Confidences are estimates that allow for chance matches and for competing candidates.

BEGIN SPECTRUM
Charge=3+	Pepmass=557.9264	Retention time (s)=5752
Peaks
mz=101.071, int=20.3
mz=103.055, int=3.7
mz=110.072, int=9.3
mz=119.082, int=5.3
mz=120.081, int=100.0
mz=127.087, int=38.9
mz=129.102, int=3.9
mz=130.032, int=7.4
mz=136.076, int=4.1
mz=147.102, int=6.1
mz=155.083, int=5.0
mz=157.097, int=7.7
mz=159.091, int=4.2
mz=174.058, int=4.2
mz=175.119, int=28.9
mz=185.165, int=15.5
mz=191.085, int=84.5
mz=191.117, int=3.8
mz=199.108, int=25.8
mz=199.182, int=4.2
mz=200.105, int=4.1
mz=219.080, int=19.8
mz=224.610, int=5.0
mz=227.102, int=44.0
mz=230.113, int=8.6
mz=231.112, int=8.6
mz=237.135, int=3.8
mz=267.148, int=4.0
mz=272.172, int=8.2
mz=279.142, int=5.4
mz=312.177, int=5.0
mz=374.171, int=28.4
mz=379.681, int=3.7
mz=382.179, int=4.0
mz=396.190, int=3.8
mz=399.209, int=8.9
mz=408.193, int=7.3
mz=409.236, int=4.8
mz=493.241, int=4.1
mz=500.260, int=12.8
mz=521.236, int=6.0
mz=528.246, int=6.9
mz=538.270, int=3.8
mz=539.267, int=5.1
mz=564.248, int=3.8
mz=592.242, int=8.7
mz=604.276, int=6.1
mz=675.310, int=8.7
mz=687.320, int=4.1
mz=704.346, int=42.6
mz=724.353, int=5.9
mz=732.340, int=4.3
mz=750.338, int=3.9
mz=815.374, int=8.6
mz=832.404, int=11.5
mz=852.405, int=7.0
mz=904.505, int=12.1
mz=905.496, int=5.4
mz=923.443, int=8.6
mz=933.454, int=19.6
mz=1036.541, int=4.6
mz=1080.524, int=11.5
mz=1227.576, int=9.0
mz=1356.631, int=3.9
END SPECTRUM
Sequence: M(+15.99)APEFFTQFGTSHR
Confidence: high, 99%
Other possibilities: none close
PTMs: oxidation on M1
Formula: C75H106N20O22S
Backbone bonds with an ion: 11 of 13
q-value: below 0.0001
Neutral mass: 1670.757 Da
Order taken from the database: M1-A2, E4-F5
Identified fragments:
101.07  Q immonium
110.07  H immonium
120.08  F immonium
155.08  b2-CH4SO
175.12  y1
191.09  a2
199.11  internal-PE-CO
219.08  b2
227.10  internal-PE
230.11  internal-TQ
279.14  y5^2
312.18  y2
374.17  internal-PEF
382.18  y3-NH3
396.19  internal-FFT
399.21  y3
408.19  y7-NH3^2
500.26  y4
521.24  internal-PEFF
528.25  b5-CH4SO
539.27  y5-H2O
564.25  a5
592.24  b5
675.31  b6-CH4SO
687.32  y6-NH3
704.35  y6
815.37  y7-NH3
832.40  y7
933.45  y8
1080.52  y9
1356.63  y11

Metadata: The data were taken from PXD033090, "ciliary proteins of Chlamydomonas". Source species: Chlamydomonas reinhardtii. The digestion used trypsin. MS instrument: Q Exactive HF | fragmentation: HCD.